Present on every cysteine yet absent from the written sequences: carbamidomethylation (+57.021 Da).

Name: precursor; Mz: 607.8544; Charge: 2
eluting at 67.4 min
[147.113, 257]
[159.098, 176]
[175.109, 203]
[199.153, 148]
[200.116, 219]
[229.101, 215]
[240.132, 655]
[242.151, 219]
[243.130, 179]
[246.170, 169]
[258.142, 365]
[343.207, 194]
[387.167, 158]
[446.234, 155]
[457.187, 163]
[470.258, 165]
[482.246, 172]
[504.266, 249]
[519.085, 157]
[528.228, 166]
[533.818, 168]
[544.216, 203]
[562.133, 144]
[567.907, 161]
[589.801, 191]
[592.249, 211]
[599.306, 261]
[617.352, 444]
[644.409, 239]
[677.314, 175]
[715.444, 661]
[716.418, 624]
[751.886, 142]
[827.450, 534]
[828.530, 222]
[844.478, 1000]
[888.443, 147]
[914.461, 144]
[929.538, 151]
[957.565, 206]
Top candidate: GSLIQVIEEVK
Posterior probability: 99%
Modified residues: none | Chemical formula: C54H95N13O18 | Calculated monoisotopic mass: 1213.6918 Da | Share of listed intensity explained: 45% | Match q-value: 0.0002 | From protein: Phosphatidylinositol 3-and 4-kinase (TGME49_276170, S8F7T2) | Species: Toxoplasma gondii | Stretches of unproven order: G1-L3, E8-V10
Labelled peaks:
[147.113, 257] (y1)
[159.098, 176] (n/a)
[175.109, 203] (n/a)
[199.153, 148] (n/a)
[200.116, 219] (n/a)
[229.101, 215] (n/a)
[240.132, 655] (b3-H2O)
[242.151, 219] (IQ internal)
[243.130, 179] (n/a)
[246.170, 169] (n/a)
[258.142, 365] (b3)
[343.207, 194] (n/a)
[387.167, 158] (n/a)
[446.234, 155] (n/a)
[457.187, 163] (n/a)
[470.258, 165] (QVIE internal)
[482.246, 172] (n/a)
[504.266, 249] (y4)
[519.085, 157] (n/a)
[528.228, 166] (n/a)
[533.818, 168] (n/a)
[544.216, 203] (n/a)
[562.133, 144] (n/a)
[567.907, 161] (n/a)
[589.801, 191] (n/a)
[592.249, 211] (n/a)
[599.306, 261] (n/a)
[617.352, 444] (y5)
[644.409, 239] (n/a)
[677.314, 175] (n/a)
[715.444, 661] (n/a)
[716.418, 624] (y6)
[751.886, 142] (n/a)
[827.450, 534] (y7-NH3)
[828.530, 222] (n/a)
[844.478, 1000] (y7)
[888.443, 147] (n/a)
[914.461, 144] (n/a)
[929.538, 151] (n/a)
[957.565, 206] (y8)

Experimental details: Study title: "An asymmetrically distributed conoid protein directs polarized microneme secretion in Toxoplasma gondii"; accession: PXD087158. Source species: Toxoplasma gondii ME49. The sample: extract: streptavidin enrichment of biotinylated proteins, in-gel tryptic digest. The peptides result from digestion with trypsin.